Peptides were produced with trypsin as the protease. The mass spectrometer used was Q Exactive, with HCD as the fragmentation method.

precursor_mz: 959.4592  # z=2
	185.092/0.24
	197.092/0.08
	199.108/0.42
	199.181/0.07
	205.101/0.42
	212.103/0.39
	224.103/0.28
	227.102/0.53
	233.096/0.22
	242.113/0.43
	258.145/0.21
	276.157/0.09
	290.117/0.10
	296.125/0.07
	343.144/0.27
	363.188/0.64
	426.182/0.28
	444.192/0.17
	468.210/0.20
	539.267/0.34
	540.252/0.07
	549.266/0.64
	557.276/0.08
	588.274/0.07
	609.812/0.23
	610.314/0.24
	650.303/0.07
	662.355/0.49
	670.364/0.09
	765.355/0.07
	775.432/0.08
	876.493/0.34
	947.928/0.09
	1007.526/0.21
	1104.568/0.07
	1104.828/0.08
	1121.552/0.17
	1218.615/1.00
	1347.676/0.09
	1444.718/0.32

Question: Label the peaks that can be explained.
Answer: 276.157 y2 +EK, 363.188 y3 +S, 549.266 y4 +W, 662.355 y5 +L, 775.432 y6 +I, 876.493 y7 +T, 1007.526 y8 +M, 1121.552 y9 +N, 1218.615 y10 +P, 609.812 y10^2, 1347.676 y11 +E, 1444.718 y12 +P, 233.096 b2 +TM, 290.117 b3 +G, 258.145 y2-18, 205.101 a2, 185.092 PS internal, 199.108 PE-28 internal, 212.103 PN internal, 224.103 GPS-18 internal, 227.102 PE internal, 242.113 GPS internal, 343.144 PNM internal, 444.192 PNMT internal, 557.276 PNMTI internal, 670.364 PNMTIL internal, 610.314 y10^2 isotope

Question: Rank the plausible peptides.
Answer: TMGPSPEPNMTILWSEK, 0.99

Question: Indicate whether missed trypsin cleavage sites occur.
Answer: It has none.

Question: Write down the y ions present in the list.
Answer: y2, y3, y4, y5, y6, y7, y8, y9, y10, y11 and y12.

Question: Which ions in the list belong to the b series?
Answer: b2 and b3.

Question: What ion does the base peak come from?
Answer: m/z 1218.615 is y10: the last 10 residues (PNMTILWSEK), charge 1+.